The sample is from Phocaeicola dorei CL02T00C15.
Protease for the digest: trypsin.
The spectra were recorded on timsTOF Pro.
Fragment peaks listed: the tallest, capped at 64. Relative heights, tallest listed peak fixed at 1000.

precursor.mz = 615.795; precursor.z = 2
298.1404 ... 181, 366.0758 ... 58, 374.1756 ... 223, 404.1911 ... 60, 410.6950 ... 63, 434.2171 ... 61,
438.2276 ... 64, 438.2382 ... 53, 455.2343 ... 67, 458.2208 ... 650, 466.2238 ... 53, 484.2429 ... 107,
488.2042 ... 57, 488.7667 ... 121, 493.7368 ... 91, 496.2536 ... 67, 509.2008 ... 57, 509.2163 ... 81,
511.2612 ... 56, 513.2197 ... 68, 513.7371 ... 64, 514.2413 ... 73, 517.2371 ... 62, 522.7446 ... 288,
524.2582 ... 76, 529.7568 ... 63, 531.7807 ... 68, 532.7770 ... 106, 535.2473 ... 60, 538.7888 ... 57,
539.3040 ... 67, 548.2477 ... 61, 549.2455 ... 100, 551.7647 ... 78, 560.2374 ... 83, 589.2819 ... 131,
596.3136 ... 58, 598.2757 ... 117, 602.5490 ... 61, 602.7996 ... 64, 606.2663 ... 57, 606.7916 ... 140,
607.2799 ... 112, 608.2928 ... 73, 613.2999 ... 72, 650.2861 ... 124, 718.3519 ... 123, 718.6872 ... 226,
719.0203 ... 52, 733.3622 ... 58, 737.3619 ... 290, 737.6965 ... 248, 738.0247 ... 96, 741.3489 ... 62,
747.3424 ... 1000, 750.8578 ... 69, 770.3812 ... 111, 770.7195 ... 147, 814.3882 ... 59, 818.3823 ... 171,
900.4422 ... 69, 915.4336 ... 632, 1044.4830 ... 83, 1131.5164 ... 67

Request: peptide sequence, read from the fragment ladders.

The precursor ion (m/z 615.795, charge 2+) has a neutral mass of 1229.575 Da.

y series | from C-terminus | start H2O + H+ (19.018):
y? 434.2171: +415.1993 = residues left unassigned
y? 549.2455: +115.0284 = D
y? 650.2861: +101.0406 = T
y? 747.3424: +97.0563 = P
y? 818.3823: +71.0399 = A
y? 915.4336: +97.0513 = P
y? 1044.4830: +129.0494 = E
y? 1131.5164: +87.0334 = S
The whole peptide (MH+) lies 99.07 above the last y ion, matching V

What the steps support is VSEPAPTD[gap 415.1993]; they leave the rest open.

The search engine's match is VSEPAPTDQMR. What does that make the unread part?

The gap of 415.1993 is QMR, calculated 415.200.
The peptide's calculated mass is 1229.571 Da.

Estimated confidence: 0.99
Fragment ions: 434.2171 y3+ | 549.2455 y4+ | 650.2861 y5+ | 747.3424 y6+ | 374.1756 y6++ | 818.3823 y7+ | 915.4336 y8+ | 458.2208 y8++ | 1044.4830 y9+ | 522.7446 y9++ | 1131.5164 y10+ | 484.2429 b5+ | 513.7371 y9-H2O++ | 298.1404 b3-H2O+ | 466.2238 b5-H2O+ | 606.7916 prec-H2O++ | 607.2799 prec-NH3++ | 514.2413 y9-H2O++ isotope